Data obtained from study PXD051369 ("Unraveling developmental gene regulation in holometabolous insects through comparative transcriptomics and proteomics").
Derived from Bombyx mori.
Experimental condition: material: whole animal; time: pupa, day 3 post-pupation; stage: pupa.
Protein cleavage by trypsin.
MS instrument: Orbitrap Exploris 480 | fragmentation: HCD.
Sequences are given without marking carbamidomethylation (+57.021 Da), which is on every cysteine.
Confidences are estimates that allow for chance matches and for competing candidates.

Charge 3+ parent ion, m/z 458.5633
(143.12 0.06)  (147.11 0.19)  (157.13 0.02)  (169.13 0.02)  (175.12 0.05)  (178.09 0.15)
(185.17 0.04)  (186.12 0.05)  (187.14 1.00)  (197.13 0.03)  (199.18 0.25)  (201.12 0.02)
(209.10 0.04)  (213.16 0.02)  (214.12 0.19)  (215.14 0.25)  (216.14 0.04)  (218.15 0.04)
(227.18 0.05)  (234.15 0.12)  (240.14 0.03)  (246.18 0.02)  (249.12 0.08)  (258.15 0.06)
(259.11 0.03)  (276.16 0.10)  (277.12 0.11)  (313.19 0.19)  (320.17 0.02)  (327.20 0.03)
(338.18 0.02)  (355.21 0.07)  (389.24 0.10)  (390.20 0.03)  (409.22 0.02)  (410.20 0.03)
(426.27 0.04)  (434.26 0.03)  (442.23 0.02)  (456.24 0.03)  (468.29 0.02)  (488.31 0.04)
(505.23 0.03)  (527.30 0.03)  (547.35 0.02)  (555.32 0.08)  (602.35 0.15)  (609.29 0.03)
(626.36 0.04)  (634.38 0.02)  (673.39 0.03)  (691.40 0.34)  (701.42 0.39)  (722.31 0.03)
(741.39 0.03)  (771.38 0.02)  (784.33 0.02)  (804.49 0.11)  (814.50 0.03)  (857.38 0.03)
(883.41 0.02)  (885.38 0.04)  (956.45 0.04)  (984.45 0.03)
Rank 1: [Acetyl]-YALDQDASLHAK
Confidence: high
Elemental formula: C60H92N16O21 | Theoretical neutral mass: 1372.6623 Da | Precursor mass error: +4.2 ppm | Explained intensity: 18% | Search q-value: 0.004 | From protein: Voltage-dependent anion-selective channel protein 3 (101739703, A0A8R2APP9) | Residues: 308-319 | Observed mass: 1372.668 Da | Stretches of unproven order: Y1-A2
Ion assignments: {"y1": 147.11, "y2": 218.15, "y3": 355.21, "y4": 468.29, "y5": 555.32, "y6": 626.36, "y7": 741.39, "b2": 277.12, "b3": 390.20, "b4": 505.23, "y2-NH3": 201.12, "y3-NH3": 338.18, "b2-H2O": 259.11, "a1": 178.09, "a2": 249.12}